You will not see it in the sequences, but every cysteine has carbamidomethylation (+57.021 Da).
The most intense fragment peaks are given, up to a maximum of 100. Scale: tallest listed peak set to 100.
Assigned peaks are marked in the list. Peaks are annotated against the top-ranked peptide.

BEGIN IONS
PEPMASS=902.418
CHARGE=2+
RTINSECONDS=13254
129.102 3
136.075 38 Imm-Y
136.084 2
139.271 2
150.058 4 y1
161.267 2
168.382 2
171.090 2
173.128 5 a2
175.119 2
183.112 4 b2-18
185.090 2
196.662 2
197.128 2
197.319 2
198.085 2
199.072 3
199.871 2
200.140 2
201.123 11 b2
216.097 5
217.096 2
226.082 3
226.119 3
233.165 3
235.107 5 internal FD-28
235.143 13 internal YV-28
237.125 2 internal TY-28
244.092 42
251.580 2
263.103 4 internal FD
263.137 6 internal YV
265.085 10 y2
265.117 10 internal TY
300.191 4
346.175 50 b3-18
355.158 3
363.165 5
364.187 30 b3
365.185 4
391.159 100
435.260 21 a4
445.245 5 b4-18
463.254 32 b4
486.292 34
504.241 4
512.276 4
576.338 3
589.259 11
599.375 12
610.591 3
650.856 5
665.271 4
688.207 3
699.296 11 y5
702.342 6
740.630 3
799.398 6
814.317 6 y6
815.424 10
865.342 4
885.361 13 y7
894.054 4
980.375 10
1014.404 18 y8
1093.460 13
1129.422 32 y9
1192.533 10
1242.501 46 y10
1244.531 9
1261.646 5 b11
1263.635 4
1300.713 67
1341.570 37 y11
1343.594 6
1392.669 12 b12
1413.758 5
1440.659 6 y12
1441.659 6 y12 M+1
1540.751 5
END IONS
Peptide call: VTYVVLDEADRMFDM
Certainty: confident
Alternative assignments: n/a
Modified residues: none
Formula: C79H122N18O26S2
Monoisotopic mass: 1802.8219 Da
Protein match: Probable ATP-dependent RNA helicase DDX46 (DDX46, Q7L014)
Residues: 523-537
Stretches of unproven order: V1-T2

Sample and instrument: The sample was prepared from Homo sapiens. Conditions of this sample: strain: K562; treatment: none (nuclear proteome); extract: nuclear extract, FASP digest; method: label-free, UPS2 spike-in. Precursor fragmentation: HCD.